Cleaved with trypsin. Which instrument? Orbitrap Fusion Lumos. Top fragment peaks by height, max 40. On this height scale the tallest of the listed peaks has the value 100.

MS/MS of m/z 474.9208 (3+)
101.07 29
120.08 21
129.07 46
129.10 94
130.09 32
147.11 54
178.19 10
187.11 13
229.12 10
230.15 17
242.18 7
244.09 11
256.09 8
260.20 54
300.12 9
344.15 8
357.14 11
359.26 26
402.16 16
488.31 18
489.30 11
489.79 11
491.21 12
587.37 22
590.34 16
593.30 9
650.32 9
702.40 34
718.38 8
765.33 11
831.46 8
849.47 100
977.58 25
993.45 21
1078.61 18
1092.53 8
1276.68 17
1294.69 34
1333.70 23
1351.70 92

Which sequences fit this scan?
AGDTTKFDVEVLK, probability 0.99

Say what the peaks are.
a2 (101.07); F immonium (120.08); b2 (129.07); y1-H2O (129.10); y1-NH3 (130.09); y1 (147.11); internal-VE (229.12); internal-TK (230.15); y2-H2O (242.18); b3 (244.09); y2 (260.20); internal-DVE (344.15); y3 (359.26); y4 (488.31); internal-FDVE (491.21); y5 (587.37); y10++ (590.34); y6 (702.40); y7-H2O (831.46); y7 (849.47); y8 (977.58); y9 (1078.61); y11-H2O (1276.68); y11 (1294.69); y12-H2O (1333.70); y12 (1351.70)

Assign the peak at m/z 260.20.
m/z 260.20, ion y2, the last 2 residues (LK), charge 1+.

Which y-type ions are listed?
y1, y2, y3, y4, y5, y6, y7, y8, y9, y10, y11 and y12.

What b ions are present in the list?
b2 and b3.